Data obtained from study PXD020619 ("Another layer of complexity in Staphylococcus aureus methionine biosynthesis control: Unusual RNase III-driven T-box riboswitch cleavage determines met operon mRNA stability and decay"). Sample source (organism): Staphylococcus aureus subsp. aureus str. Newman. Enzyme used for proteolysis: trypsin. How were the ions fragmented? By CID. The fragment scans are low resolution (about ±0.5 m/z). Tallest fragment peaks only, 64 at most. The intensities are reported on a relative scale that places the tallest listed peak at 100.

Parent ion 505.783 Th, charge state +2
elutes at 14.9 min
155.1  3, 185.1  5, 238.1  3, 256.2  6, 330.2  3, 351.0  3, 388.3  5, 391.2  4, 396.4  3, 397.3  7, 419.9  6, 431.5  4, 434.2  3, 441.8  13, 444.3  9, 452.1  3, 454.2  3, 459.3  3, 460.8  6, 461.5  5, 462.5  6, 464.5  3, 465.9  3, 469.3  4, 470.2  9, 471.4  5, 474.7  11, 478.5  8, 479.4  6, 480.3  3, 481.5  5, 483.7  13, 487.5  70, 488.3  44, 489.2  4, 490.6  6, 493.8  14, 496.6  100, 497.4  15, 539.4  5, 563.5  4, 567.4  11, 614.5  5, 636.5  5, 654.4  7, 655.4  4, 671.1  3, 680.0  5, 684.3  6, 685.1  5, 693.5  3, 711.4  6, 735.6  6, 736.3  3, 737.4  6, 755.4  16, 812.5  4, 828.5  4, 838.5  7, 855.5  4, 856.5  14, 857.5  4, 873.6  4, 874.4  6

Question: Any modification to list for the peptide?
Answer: Affirmative: a heavy SILAC label on R1 and a heavy SILAC label on K9.

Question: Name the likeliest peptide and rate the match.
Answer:
1) R[+10.0083]TEGISTTK[+8.0142] (0.99)

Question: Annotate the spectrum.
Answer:
* 155.1 = y1
* 256.2 = y2
* 444.3 = y4
* 397.3 = b3
* 454.2 = b4
* 567.4 = b5
* 654.4 = b6
* 755.4 = b7
* 856.5 = b8
* 238.1 = y2-H2O
* 636.5 = b6-H2O
* 737.4 = b7-H2O
* 838.5 = b8-H2O
* 828.5 = a8
* 496.6 = parent-H2O²⁺
* 655.4 = b6 iso1
* 857.5 = b8 iso1

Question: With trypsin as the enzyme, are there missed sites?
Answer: The peptide contains none.